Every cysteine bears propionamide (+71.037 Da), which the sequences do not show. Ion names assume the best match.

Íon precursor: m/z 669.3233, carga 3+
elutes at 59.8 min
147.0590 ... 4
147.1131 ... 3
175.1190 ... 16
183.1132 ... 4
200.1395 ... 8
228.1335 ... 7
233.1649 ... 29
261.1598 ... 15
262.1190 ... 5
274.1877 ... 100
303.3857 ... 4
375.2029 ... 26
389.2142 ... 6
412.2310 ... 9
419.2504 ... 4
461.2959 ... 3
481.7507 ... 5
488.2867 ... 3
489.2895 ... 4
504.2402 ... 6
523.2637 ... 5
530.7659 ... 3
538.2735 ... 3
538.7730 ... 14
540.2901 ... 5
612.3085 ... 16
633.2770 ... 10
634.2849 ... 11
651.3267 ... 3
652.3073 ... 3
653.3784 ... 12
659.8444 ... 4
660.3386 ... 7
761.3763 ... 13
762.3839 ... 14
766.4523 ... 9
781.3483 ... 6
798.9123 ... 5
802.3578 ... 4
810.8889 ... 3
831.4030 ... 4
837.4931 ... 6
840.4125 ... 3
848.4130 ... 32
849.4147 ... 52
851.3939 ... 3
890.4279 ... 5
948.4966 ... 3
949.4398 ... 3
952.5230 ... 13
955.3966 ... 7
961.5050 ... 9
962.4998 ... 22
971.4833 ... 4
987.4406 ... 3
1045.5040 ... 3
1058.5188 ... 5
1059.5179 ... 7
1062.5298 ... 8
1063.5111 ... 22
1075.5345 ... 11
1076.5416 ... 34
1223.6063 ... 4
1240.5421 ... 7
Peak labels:
* 147.1131 = y(1)
* 412.2310 = y(4)
* 540.2901 = y(5)
* 653.3784 = y(6)
* 766.4523 = y(7)
* 837.4931 = y(8)
* 419.2504 = y(8)++
* 952.5230 = y(9)
* 810.8889 = y(14)++
* 228.1335 = b(3)
* 523.2637 = b(6)
* 652.3073 = b(7)
* 781.3483 = b(8)
* 955.3966 = b(9)
* 1240.5421 = b(12)
* 200.1395 = a(3)
Peptide matches:
1) GAVTGHEECVDALLQHGAK (90%)
PTMs: only the fixed ones | Theoretical neutral mass: 2004.9687 Da | Precursor mass error: -10.3 ppm | Intensity explained: 16% | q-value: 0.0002 | Protein match: Serine/threonine-protein phosphatase 6 regulatory ankyrin repeat subunit A (ANKRD28, O15084)

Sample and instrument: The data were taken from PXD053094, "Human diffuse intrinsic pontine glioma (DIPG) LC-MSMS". The sample is from Homo sapiens. Experimental condition: material: anti-Flag immunoprecipitate from whole-cell lysate; extract: Flag affinity pull-down, SDS-PAGE gel bands. Protease used: trypsin. Acquisition: HCD on Q Exactive HF.